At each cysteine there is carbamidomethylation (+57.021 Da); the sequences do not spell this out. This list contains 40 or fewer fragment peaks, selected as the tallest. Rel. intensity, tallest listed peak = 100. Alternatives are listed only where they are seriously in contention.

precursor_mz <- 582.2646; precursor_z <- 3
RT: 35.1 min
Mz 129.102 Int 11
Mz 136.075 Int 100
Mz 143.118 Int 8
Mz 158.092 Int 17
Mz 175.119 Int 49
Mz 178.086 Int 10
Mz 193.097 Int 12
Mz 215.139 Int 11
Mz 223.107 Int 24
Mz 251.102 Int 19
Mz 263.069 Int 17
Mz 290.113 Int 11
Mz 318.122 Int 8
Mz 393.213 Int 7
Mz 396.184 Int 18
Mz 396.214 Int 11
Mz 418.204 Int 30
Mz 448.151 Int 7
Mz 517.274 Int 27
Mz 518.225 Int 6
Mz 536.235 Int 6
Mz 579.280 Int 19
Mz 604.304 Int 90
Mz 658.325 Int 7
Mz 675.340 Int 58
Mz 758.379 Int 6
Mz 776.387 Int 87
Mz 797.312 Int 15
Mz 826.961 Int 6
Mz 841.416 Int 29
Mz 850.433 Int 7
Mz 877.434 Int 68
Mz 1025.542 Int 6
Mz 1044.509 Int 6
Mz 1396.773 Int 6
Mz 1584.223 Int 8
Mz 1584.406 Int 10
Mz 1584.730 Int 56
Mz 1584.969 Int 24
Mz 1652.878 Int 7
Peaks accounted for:
136.075  imm Y
158.092  y1-NH3
175.119  y1
223.107  a2
251.102  b2
263.069  int(DM[Oxidation])
290.113  b3-H2O
418.204  y3
448.151  int(DM[Oxidation]NA)
517.274  y4
518.225  b5-H2O
536.235  b5
604.304  y5
675.340  y6
758.379  y7-H2O
776.387  y7
797.312  b7
877.434  y8
1044.509  y10-H2O
What it could be:
* YSGIDM[Oxidation]NATTASVQDR	almost certain
Mods: oxidation on M6
Formula: C70H113N21O29S
Theoretical neutral mass: 1743.7734 Da
Precursor error: -0.8 ppm
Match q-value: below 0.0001
Neutral mass: 1743.772 Da
Stretches of unproven order: Y1-S2, G3-D5, M6-N7, Q14-D15

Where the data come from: The sample is from Schistosoma mansoni. Experimental condition: material: esophageal fragment of adult worm; time: adult, 45 days after mouse infection. The protease here was trypsin. The peptides were measured on Q Exactive HF.